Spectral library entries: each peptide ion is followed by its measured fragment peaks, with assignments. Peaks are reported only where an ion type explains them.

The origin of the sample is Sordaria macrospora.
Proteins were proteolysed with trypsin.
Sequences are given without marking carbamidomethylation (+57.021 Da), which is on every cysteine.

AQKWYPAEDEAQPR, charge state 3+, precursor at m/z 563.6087
136.076:36 [immonium Y] 141.102:15 [PA-CO internal] 159.091:25 [immonium W] 169.098:21 [PA internal] 175.119:15 [y1] 183.077:16 [b2-NH3] 200.103:18 [b2] 255.146:20 [y2-NH3] 272.172:51 [y2] 400.232:17 [y3]
413.166:12 [PAED internal] 471.267:67 [y4] 478.248:10 [KWY internal] 506.740:8 [y9++] 514.281:18 [b4] 582.303:13 [y5-H2O] 600.309:58 [y5] 660.321:11 [b5-NH3] 677.340:40 [b5] 715.338:100 [y6]
826.372:22 [y7-H2O] 844.378:70 [y7] 915.419:55 [y8] 1012.471:36 [y9]
Conf.: near certain, 99%

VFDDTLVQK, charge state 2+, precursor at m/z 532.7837
74.059:6 [immonium T] 84.045:5 [immonium Q-NH3] 84.081:10 [immonium K-NH3] 86.097:44 [immonium L/I] 88.039:4 [immonium D] 101.072:4 [immonium Q] 120.081:100 [immonium F] 129.103:26 [y1-H2O] 130.087:9 [y1-NH3] 147.113:17 [y1]
200.139:8 [VQ-CO internal] 215.139:6 [TL internal] 219.149:95 [a2] 228.134:6 [VQ internal] 235.108:4 [FD-CO internal] 247.145:16 [b2] 257.161:15 [y2-H2O] 258.145:19 [y2-NH3] 263.102:5 [FD internal] 275.171:22 [y2]
312.155:4 [DTL-H2O internal] 314.098:6 [DDT-H2O internal] 330.165:4 [DTL internal] 332.109:13 [DDT internal] 362.170:3 [b3] 374.240:17 [y3] 378.130:3 [FDD internal] 429.234:3 [DTLV internal] 445.193:18 [DDTL internal] 487.323:6 [y4]
588.373:13 [y5] 691.330:3 [b6] 703.400:19 [y6] 800.421:5 [y7-H2O] 801.396:3 [y7-NH3] 818.426:59 [y7] 965.496:22 [y8]
Conf.: near certain, 99%